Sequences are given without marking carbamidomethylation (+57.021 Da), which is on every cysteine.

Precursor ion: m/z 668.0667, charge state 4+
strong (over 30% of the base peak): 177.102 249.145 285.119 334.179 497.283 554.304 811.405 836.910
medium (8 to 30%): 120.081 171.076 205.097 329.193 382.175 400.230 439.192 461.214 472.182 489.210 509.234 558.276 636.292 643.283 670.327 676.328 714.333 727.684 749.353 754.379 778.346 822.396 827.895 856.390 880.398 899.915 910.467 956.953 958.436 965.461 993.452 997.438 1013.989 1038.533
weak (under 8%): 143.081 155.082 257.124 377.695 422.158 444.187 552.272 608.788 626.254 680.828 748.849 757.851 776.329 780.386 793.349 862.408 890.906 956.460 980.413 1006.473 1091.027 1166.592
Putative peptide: GFP[Oxidation]GNPGPP[Oxidation]GSP[Oxidation]GAAGHQGAVGSP[Oxidation]GPAGPR, 0.70
Neutral mass: 2668.238 Da
Peak labels: Imm-F at 120.081, internal-AA at 143.081, internal-PG at 155.082, internal-P[Oxidation]G at 171.076, a2 at 177.102, b2 at 205.097, y5(2+) at 249.145, internal-QGA at 257.124, internal-P[Oxidation]GN at 285.119, y3 at 329.193, y7(2+) at 334.179, y8(2+) at 377.695, internal-P[Oxidation]GNP at 382.175, y4 at 400.230, internal-P[Oxidation]GNPG at 439.192, a5 at 461.214, b5-NH3 at 472.182, b5 at 489.210, y5 at 497.283, internal-PGPP[Oxidation]GS at 509.234, y6 at 554.304, y19(3+) at 558.276, b7-NH3 at 626.254, b7 at 643.283, y23(3+) at 676.328, y25(3+) at 727.684, y8 at 754.379, y18(2+) at 780.386, y9 at 811.405, y28(3+) at 822.396, y19(2+) at 836.910, b20(2+) at 880.398, y10 at 910.467, y22-H2O(2+) at 956.460, y22-NH3(2+) at 956.953, b22(2+) at 958.436, y22(2+) at 965.461, b11-NH3 at 980.413, b11 at 997.438, y23(2+) at 1013.989, y12 at 1038.533, y25(2+) at 1091.027, y13 at 1166.592

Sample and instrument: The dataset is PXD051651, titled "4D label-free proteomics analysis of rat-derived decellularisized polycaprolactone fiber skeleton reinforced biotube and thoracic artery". Organism of origin: Rattus norvegicus. Experimental condition: material: decellularized polycaprolactone fiber reinforced biotube. Protease used: trypsin. MS2 spectra: HCD, acquired on Orbitrap Fusion.